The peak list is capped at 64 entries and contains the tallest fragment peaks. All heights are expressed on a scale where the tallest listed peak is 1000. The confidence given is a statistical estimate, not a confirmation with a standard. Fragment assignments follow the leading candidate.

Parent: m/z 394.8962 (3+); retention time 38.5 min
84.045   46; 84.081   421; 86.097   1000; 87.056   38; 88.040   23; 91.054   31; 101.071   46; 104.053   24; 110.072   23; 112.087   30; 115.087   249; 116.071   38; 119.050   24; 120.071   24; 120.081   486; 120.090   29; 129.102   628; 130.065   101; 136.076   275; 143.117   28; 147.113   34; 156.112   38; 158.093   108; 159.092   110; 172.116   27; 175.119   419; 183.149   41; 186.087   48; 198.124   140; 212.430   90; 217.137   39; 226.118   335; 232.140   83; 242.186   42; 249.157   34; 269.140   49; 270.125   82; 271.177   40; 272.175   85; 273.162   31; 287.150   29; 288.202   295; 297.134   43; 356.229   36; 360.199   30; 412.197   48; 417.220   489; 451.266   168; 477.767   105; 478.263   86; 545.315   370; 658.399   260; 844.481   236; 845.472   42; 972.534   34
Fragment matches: y1 +R 175.119; y2 +G 232.140; y3 +Q 360.199; y4 +G 417.220; y5 +K 545.315; y5++ 273.162; y6 +L 658.399; y7 +W 844.481; y8 +Q 972.534; y1-NH3 158.093; y8-NH3++ 478.263; a2 183.149; GQ internal 186.087; PQ-CO internal 198.124; PQ internal 226.118; LK internal 242.186; PQW internal 412.197; Imm-Q-NH3 84.045; Imm-K-NH3 84.081; Imm-L/I 86.097; Imm-Q 101.071; Imm-R-NH3 112.087; Imm-W 159.092
Candidates:
* LPQWLKGQGR (near certain, 99%)
Modified residues: none | Chemical formula: C54H87N17O13 | Calculated monoisotopic mass: 1181.6669 Da | Precursor error: -0.1 ppm | Share of listed intensity explained: 58% | Bond coverage: 8 of 9 | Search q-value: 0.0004 | Order not shown by the fragments: L1-P2

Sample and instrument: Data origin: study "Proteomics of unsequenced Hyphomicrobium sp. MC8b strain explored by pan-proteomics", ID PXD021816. Sample from Hyphomicrobium sp. MC8b. Sample details: strain: MC8b; material: cells; medium: mineral minimal medium; time: exponential phase; genome: PRJEB40967. Enzyme used for proteolysis: trypsin. Measurements were performed with Q Exactive HF as the instrument.